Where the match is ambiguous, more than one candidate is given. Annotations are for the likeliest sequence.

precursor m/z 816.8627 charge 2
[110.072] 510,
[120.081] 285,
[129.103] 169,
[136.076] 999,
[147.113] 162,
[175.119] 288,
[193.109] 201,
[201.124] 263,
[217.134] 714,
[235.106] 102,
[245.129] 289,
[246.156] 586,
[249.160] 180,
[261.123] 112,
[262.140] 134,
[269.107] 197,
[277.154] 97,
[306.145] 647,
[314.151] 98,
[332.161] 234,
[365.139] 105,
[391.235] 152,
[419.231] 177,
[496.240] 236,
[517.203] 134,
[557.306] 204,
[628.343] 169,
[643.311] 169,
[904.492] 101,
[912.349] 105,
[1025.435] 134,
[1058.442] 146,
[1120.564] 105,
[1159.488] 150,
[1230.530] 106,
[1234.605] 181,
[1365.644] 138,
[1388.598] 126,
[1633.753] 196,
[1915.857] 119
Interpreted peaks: 147.113 [y1], 262.140 [y2], 496.240 [y4], 643.311 [y5], 1058.442 [y9], 1159.488 [y10], 1230.530 [y11], 1388.598 [y13], 245.129 [b2], 332.161 [b3], 129.103 [y1-H2O], 314.151 [b3-H2O], 217.134 [a2], 306.145 [int FSA], 120.081 [immonium F]
Candidate: PFSAATGNEDFSFDK
Confidence: very high
Modifications: none
Formula: C73H101N17O26
Calculated monoisotopic mass: 1631.7104 Da
Error: +0.3 ppm

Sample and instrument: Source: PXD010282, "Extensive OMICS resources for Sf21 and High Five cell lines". Species listed for the study: Spodoptera frugiperda and Trichoplusia ni. Recorded for this sample: strain: Sf21; material: cells; extract: tryptic peptides, high pH reversed-phase prefractionated; method: MaxQuant Andromeda peak list, HCD FTMS. The protease used was trypsin. Peaks come from MaxQuant's processed lists, in which most multiply charged fragments are given as 1+.